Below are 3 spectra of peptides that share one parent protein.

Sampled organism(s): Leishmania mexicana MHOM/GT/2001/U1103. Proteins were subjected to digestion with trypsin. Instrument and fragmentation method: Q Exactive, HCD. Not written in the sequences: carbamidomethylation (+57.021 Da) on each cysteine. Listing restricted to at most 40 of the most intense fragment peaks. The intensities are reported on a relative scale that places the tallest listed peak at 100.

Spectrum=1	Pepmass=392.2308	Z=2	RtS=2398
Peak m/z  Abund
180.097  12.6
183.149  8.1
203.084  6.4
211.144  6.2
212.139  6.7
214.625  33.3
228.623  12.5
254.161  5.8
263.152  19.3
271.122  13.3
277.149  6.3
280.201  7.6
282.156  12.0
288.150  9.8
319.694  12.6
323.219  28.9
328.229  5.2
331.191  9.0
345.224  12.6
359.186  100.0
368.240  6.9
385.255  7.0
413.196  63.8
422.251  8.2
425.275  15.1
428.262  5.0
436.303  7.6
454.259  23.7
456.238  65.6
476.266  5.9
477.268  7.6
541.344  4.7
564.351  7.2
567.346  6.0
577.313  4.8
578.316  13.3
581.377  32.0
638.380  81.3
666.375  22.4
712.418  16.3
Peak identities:
ion	m/z
y4	425.28
y5 +R	581.38
y6 +M	712.42
b2 +AM	203.08
b3 +R	359.19
b4 +P	456.24
b4²⁺	228.62
b5²⁺ +P	277.15
b6 +L	666.38
y5-NH3	564.35
a3	331.19
a6	638.38
internal PL-CO	183.15
internal PL	211.14
internal RP	254.16
internal MR	288.15
Best candidate: AMRPPLV
Posterior probability: 0.99

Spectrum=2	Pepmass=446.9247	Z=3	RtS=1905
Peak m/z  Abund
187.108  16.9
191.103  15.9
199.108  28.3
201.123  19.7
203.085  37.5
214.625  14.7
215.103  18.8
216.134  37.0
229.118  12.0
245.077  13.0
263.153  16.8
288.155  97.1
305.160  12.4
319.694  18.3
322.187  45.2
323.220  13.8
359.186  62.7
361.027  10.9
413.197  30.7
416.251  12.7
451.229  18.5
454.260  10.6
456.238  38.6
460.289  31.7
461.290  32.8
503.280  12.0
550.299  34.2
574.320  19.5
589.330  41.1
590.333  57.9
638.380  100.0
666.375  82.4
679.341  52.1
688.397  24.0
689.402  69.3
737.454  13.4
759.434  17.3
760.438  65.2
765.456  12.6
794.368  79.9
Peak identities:
ion	m/z
y2 +TA	191.10
y3 +P	288.16
y4 +K	416.25
y5 +S	503.28
y6 +A	574.32
b2 +AM	203.09
b3 +R	359.19
b4 +P	456.24
b6 +PL	666.38
a6	638.38
Best candidate: AMRPPLVASKPTA
Posterior probability: 0.99

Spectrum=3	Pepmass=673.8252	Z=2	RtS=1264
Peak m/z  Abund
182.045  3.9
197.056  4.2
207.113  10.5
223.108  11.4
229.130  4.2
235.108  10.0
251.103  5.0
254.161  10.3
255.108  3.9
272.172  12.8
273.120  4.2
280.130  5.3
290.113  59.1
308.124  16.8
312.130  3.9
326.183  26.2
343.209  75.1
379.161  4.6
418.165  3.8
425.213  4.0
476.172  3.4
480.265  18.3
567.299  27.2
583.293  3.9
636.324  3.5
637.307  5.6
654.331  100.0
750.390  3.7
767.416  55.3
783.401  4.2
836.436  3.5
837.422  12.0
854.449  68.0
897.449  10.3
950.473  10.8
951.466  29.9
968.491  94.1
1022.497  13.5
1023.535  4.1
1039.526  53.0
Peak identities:
ion	m/z
y3 +PRA	343.21
y4 +H	480.27
y5 +S	567.30
y6 +S	654.33
y7 +L	767.42
y8 +S	854.45
y9 +N	968.49
y10 +A	1039.53
b3 +GSY	308.12
b4 +A	379.16
y2-NH3	229.13
y3-NH3	326.18
y6-H2O	636.32
y6-NH3	637.31
y7-NH3	750.39
y8-H2O	836.44
y8-NH3	837.42
y9-H2O	950.47
y9-NH3	951.47
y10-NH3	1022.50
b3-H2O	290.11
b5-NH3	476.17
a3	280.13
internal YA-CO	207.11
internal SY-CO	223.11
internal YA	235.11
internal SY	251.10
internal PR	254.16
internal ANS-H2O	255.11
internal ANS	273.12
internal SSH	312.13
internal LSSH	425.21
Best candidate: GSYANSLSSHPRA
Posterior probability: 0.99

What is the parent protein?
Uncharacterized protein (LMXM_32_2440, E9B483).

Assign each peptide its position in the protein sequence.
GSYANSLSSHPRA (378-390), AMRPPLV (390-396), AMRPPLVASKPTA (390-402).

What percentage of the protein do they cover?
Together they cover 25 out of 502 residues (5%).